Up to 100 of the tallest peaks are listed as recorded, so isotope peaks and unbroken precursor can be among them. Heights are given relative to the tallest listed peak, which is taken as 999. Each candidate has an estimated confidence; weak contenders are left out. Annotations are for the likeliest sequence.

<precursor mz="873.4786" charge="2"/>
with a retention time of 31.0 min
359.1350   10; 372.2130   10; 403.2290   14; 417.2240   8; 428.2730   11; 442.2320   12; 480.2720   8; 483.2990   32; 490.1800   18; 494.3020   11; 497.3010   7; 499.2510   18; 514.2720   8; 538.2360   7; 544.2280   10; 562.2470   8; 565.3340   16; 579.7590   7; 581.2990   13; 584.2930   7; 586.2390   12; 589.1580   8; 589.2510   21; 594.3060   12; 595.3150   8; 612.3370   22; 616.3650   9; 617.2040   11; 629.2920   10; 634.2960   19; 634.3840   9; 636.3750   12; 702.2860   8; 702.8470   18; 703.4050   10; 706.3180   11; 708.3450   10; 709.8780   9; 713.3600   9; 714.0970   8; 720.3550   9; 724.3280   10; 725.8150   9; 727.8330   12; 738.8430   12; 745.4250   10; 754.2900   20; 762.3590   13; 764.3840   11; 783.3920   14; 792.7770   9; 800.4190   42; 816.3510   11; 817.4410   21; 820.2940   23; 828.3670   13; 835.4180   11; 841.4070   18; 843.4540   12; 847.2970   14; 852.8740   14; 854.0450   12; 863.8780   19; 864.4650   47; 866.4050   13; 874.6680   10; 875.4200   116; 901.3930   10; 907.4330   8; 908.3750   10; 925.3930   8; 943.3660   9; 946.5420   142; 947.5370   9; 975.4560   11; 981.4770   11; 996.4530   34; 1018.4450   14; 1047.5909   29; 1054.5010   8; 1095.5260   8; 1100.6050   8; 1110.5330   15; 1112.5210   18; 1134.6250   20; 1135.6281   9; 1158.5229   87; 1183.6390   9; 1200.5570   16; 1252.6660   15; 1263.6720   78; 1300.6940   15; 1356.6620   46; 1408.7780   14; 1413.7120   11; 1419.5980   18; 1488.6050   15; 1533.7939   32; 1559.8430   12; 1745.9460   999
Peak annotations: 483.2990: b5; 494.3020: y4; 565.3340: y5; 612.3370: b6; 636.3750: y6; 783.3920: b8-NH3; 800.4190: b8; 864.4650: precursor-H2O 2+; 946.5420: y9; 947.5370: y9 iso1; 1047.5909: y10; 1134.6250: y11; 1135.6281: y11 iso1; 1252.6660: b13; 1263.6720: y12; 1533.7939: y15; 1745.9460: precursor
Ranked matches:
#1 LVGNVESTPNVAAYLAK [almost certain]
Precursor mass error: +3.8 ppm; Explained intensity: 56%; Bonds covered: 8 of 16; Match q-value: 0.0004; Precursor neutral mass: 1744.943 Da; Order taken from the database: L1-V2, G3-V5, P9-V11, Y14-K17

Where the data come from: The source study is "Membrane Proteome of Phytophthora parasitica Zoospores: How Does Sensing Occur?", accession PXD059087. The material is from Phytophthora nicotianae. Digestion enzyme: trypsin. The spectra were recorded on timsTOF Pro.